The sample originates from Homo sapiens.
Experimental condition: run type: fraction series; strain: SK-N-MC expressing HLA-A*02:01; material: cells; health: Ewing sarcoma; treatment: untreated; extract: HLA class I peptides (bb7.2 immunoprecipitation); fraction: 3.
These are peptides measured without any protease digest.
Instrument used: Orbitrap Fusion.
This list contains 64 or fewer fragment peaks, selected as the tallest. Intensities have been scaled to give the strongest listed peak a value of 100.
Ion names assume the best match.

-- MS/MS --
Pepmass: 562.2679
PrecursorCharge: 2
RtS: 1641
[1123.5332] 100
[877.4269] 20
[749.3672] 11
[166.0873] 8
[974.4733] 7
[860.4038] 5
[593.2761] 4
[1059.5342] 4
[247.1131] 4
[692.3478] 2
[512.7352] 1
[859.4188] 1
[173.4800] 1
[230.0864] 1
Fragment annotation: y5+ 593.2761 | y6+ 692.3478 | y7+ 749.3672 | y8+ 877.4269 | y9++ 512.7352 | b2+ 247.1131 | b9+ 974.4733 | y8-H2O+ 859.4188 | y8-NH3+ 860.4038 | precursor+ 1123.5332
Peptide: VM[Oxidation]QGVSRAEM
Reliability: 99%
Modified residues: oxidation on M2 | Chemical formula: C44H78N14O16S2 | Precursor mass error: +4.5 ppm | Matched intensity: 92% | Cleavages seen: 6 of 9 | From protein: Interferon gamma receptor 1 (IFNGR1, P15260) | Order not fixed by the main ion series: S6-E9